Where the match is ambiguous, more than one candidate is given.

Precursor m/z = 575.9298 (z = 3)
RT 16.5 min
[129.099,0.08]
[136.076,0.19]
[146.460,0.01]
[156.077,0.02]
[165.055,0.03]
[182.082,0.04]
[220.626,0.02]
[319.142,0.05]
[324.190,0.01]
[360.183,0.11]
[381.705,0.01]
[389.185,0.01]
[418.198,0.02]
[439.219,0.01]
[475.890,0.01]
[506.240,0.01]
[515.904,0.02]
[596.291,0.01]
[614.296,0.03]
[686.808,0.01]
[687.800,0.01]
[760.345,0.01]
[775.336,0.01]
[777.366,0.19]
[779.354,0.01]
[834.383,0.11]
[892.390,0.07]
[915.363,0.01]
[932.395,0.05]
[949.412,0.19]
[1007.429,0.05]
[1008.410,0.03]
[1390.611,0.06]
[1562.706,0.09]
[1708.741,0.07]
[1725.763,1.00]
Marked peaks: 182.082: y1; 319.142: y2; 777.366: y6; 389.185: y6^2+; 892.390: y7; 1007.429: y8; 360.183: b5^2+; 834.383: b6; 949.412: b7; 760.345: y6-NH3; 932.395: b7-NH3; 1390.611: b11-NH3; 1725.763: p; 136.076: Y immonium
Call: RYRQDDDQRSSHY - 90%
Modified residues: none | Formula: C70H104N26O26 | Mass error: +3.5 ppm | Explained intensity: 80% | Bond coverage: 5 of 12 | Protein match: Staphylococcal nuclease domain-containing protein 1 (SND1, Q7KZF4) | Species: Homo sapiens | Observed mass: 1724.768 Da | Residues the ladder does not order: R1-D5, Q8-S11

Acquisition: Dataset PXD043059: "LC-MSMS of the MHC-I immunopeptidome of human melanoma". Material from Homo sapiens was analysed. Sample details: extract: MHC class I immunoprecipitated peptides. Prep note: protease digestion skipped. Instrument = orbitrap.